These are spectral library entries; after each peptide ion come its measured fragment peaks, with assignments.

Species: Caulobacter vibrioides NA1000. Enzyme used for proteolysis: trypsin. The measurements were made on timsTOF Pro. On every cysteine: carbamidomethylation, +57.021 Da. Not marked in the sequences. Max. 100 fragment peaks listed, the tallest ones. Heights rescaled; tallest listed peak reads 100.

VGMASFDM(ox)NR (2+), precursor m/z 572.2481
260.108 6 internal GMA
260.147 4 a3
268.166 3
290.117 6 internal MAS
314.157 3
326.176 6
339.253 5
340.619 7
347.138 3 internal GMAS
357.161 5
394.172 8
401.179 7
405.217 4
411.151 6
426.227 4
428.685 7 y7^2
436.201 11 y3
450.204 9
451.286 6
451.713 9
452.434 3
452.649 5
453.404 4
461.227 6
461.257 6
463.184 5
474.223 9
476.194 4
481.168 7
487.224 6 y4-CH4SO
491.343 6
494.201 10 y8^2
496.294 14
499.265 8
499.715 6
505.131 8
508.700 5
511.206 6
511.701 8
515.217 8
518.273 4
522.716 9 y9^2
538.234 6
540.743 7
544.217 10
551.223 31 y4
554.248 6
563.794 5
563.809 8
570.204 5
573.923 8
577.255 4
593.317 8
602.241 5
611.212 9
611.310 54
616.206 5
618.241 7
627.305 5
634.292 4 y5-CH4SO
636.288 6
637.331 6
643.301 6
663.254 9
676.335 5
685.329 5
698.286 50 y5
713.275 5
715.789 9
721.319 28
723.235 5
723.333 13
732.398 6
767.324 5 y6-H2O
768.296 11 y6-NH3
769.483 7
771.373 7
785.328 65 y6
786.545 4
787.314 11
788.402 4
790.356 5
792.356 8
796.363 3
802.349 8
840.331 5
847.396 4
848.339 11
856.357 100 y7
857.637 3
921.388 5
921.460 3
940.462 5
954.407 4
962.417 4
988.407 12
1044.430 44 y9
1055.407 6
1069.498 4
1074.485 5
Assignment confidence: near certain

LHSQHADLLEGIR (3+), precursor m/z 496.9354
235.129 13
248.117 8
251.151 12 b2
266.124 15 internal QH
302.158 11 b5^2
305.143 7
306.118 10
328.203 11 y3-NH3
337.148 8
339.139 15
345.221 16 y3
346.230 6
353.159 8 internal HSQ
371.047 7
372.680 11
387.071 15
391.379 8
400.893 11
400.995 9
406.435 7
413.241 5 internal ADLL
414.904 8
421.217 10
430.169 10
430.224 9
434.204 6
440.579 14
452.239 7
453.236 13
454.525 5
457.263 6
459.239 43 y12^3
462.125 6
466.243 10 b4
467.252 5
474.268 26 y4
476.270 6
484.327 8
490.214 18 internal HSQH
490.273 10
490.940 15 precursor-H2O^3
491.264 25 precursor-NH3^3
492.091 12
512.281 11 y9^2
512.776 9
522.166 5
522.188 6
531.262 8
539.221 16
552.084 8
558.266 5
572.316 5
575.149 7
579.289 10
579.327 7
587.308 11
587.331 9
587.346 82 y5
588.302 13
595.310 11
598.815 14
603.304 15 b5
603.824 12
610.813 6 y11-H2O^2
619.288 8
619.831 64 y11^2
624.310 6
625.327 10
630.777 20
634.316 10
636.292 12
648.807 5
662.361 6
676.277 11
676.343 6
679.350 19 y12-H2O^2
683.420 6 y6-NH3
688.322 6
694.217 6
700.433 21 y6
704.354 7
705.262 8
766.394 6
774.446 8
776.271 5
789.356 29
789.365 37 b7
789.376 5
806.305 6
815.462 64 y7
862.355 6
867.347 7
884.434 8 b8-H2O
886.506 56 y8
1006.531 14 y9-NH3
1008.570 6
1091.505 7
1174.615 6
1375.702 100 y12
1488.785 45 precursor
Assignment confidence: near certain